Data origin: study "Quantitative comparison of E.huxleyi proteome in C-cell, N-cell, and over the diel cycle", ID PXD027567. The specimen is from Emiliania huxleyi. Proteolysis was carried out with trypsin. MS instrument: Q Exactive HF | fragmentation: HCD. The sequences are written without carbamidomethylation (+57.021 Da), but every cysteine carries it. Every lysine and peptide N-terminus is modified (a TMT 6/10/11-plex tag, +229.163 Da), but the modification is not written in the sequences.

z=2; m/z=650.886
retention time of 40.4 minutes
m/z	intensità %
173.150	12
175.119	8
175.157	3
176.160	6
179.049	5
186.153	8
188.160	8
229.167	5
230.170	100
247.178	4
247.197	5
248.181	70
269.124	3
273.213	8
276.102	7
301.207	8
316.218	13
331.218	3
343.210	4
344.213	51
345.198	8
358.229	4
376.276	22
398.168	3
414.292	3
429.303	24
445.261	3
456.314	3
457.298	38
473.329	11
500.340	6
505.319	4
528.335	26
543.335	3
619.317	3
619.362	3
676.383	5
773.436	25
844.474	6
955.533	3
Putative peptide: GLGADPNAK
Est. probability: 0.70
Alternatives: GGLADPNAK (prob. 0.10)
Two adjacent residues could be the other way round.
Matched peaks under the best match:
230.170	whole tag
376.276	y1
398.168	int ADPN
429.303	a3
457.298	b3
500.340	a4
528.335	b4
773.436	y5
844.474	y6